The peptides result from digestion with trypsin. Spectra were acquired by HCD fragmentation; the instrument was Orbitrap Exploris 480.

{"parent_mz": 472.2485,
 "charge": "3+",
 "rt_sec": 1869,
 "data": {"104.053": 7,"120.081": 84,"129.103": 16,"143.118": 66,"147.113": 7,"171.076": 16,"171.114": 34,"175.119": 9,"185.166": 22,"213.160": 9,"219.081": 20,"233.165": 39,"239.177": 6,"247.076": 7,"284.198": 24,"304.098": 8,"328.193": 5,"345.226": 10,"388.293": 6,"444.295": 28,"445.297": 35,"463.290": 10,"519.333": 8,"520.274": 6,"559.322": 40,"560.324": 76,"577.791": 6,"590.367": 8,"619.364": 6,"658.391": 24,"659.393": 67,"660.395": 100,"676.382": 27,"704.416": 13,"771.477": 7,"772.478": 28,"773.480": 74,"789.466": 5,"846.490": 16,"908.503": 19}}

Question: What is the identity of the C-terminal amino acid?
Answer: Lysine (K)

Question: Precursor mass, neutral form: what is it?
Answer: 1413.724 Da, the result of (m/z minus 1.00728) times 3.

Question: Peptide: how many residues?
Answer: Residues: 12.

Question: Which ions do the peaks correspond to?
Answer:
147.113: y1 +K
388.293: y3 +KI
519.333: y4 +M
590.367: y5 +A
704.416: y6 +N
908.503: y8 +GF
520.274: y9++ +M
577.791: y10++ +D
129.103: y1-H2O
233.165: a2
304.098: int. DMG
104.053: immonium M
120.081: immonium F

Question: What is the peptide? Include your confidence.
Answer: {"FIDMGFNAMKIK": "99%"}

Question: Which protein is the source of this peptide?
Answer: Mandelate racemase/muconate lactonizing enzyme family protein (GFC01_00335, A0A6N7ILC9, Desulfofundulus thermobenzoicus), residues 164 to 175.

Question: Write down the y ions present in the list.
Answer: y1, y3, y4, y5, y6, y8, y9 and y10.

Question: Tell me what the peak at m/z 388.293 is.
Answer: m/z 388.293 corresponds to y3, i.e. the last 3 residues (KIK), charge 1+.

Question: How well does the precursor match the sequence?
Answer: Computed m/z 472.2456, giving +6.2 ppm error.